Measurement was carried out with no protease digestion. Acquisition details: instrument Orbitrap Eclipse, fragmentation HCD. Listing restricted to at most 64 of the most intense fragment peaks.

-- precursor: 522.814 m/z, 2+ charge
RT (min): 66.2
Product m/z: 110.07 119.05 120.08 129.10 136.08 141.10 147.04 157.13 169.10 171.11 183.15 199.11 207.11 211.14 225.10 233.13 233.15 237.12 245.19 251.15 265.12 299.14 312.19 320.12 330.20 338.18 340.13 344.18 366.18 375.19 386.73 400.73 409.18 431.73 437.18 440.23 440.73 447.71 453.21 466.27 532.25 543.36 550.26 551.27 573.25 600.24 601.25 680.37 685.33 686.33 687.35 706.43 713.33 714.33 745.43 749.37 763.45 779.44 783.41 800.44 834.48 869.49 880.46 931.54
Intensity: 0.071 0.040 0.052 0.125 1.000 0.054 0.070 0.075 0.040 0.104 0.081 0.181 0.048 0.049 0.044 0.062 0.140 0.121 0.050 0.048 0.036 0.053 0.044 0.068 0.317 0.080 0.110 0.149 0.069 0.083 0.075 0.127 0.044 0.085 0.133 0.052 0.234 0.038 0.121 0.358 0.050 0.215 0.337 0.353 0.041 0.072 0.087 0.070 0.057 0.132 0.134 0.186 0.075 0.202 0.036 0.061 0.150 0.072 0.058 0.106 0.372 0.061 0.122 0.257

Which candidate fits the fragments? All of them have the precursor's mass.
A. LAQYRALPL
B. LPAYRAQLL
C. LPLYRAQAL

The answer is LPAYRAQLL, option B.

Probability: 99%
Peak identities:
ion	m/z
Imm-Y	136.08
a2	183.15
b2	211.14
y2	245.19
b7++	400.73
y8++	466.27
int PAYRAQ	687.35
y6	763.45
b7-NH3	783.41
b7	800.44
y7	834.48
y8	931.54